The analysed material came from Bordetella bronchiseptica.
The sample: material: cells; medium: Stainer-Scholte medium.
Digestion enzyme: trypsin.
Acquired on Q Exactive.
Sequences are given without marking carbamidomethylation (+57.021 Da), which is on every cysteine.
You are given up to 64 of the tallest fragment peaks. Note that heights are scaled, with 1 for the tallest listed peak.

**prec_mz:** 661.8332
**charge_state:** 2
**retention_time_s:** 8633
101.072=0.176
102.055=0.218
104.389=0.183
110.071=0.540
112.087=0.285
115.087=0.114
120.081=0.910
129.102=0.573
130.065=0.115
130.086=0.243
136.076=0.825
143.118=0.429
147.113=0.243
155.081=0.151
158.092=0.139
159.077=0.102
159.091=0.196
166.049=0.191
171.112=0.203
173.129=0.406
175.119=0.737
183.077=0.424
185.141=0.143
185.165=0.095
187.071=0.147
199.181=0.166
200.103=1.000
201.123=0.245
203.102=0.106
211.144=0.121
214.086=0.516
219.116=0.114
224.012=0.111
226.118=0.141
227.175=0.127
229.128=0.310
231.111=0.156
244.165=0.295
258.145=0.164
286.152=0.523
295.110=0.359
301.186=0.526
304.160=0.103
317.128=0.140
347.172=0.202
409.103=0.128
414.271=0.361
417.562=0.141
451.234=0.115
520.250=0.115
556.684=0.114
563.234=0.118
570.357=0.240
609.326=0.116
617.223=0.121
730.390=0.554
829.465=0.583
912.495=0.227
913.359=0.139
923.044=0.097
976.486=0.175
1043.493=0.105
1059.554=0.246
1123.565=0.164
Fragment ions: y1 +K = 147.113, y2 +P = 244.165, y3 +G = 301.186, y4 +L = 414.271, y6 +GV = 570.357, y7 +C = 730.390, y8 +V = 829.465, y9 +M[Oxidation] = 976.486, y10 +F = 1123.565, b2 +AQ = 200.103, b3 +F = 347.172, y1-H2O = 129.102, y1-NH3 = 130.086, y9-CH4SO = 912.495, b2-NH3 = 183.077, int. VCG = 317.128, imm(Q) = 101.072, imm(F) = 120.081
Ranking:
1. AQFM[Oxidation]VCGVLGPK - 0.99
Elemental formula: C58H95N15O16S2
Error: -0.3 ppm
Protein match: Peptidase dimerization domain protein (L490_2099, A0ABR4REK4)
Measured neutral mass: 1321.652 Da
Order taken from the database: A1-Q2, G7-V8